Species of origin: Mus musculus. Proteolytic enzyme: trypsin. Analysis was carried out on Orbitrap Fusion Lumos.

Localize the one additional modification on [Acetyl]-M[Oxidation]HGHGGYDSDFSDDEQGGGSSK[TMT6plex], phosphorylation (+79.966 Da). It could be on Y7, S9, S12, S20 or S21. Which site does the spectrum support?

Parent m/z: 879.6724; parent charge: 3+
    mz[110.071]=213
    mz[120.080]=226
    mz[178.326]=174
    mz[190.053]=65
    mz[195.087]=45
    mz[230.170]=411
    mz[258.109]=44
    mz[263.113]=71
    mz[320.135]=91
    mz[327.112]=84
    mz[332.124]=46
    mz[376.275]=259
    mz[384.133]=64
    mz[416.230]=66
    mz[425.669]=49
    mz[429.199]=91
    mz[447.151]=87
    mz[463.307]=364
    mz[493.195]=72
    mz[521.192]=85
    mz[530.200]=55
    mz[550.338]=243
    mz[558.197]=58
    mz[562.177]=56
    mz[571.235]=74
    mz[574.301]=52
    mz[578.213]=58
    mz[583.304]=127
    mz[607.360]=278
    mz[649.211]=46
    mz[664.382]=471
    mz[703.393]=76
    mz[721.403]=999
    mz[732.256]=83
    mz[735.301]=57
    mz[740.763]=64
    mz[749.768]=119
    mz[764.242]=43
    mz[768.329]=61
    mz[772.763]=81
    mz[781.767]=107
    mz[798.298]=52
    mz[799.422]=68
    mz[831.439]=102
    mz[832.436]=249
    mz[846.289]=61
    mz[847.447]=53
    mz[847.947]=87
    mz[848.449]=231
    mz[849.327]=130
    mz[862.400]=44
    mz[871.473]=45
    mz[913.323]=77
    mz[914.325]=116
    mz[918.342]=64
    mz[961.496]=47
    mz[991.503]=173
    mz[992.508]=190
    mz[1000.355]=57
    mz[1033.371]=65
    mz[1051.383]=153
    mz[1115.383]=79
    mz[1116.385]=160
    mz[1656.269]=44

A fit to b10^2 at 558.197, b9 at 1000.355 and b10 at 1115.383 is obtained with S12 and not with S9. b10^2 at 558.197, b8 at 913.323 and b10 at 1115.383 can be explained by S12 but not by Y7. What is seen for y4 at 607.360, y5 at 664.382 and y6 at 721.403 fits S12 and does not fit S20. The location is S12: [Acetyl]-M[Oxidation]HGHGGYDSDFS[Phospho]DDEQGGGSSK[TMT6plex].

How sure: confident
Peak identities:
376.275  y1
463.307  y2
550.338  y3
607.360  y4
664.382  y5
721.403  y6
190.053  b1
327.112  b2
384.133  b3
521.192  b4
578.213  b5
798.298  b7
913.323  b8
1000.355  b9
1115.383  b10
558.197  b10^2
703.393  y6-18
832.436  y7-17
416.230  y7-18^2
263.113  b2-64
320.135  b3-64
571.235  b6-64
849.327  b8-64
1051.383  b10-64
493.195  a4
195.087  internal-HG
258.109  internal-EQ
110.071  imm(H)
120.080  imm(F)
230.170  intact tag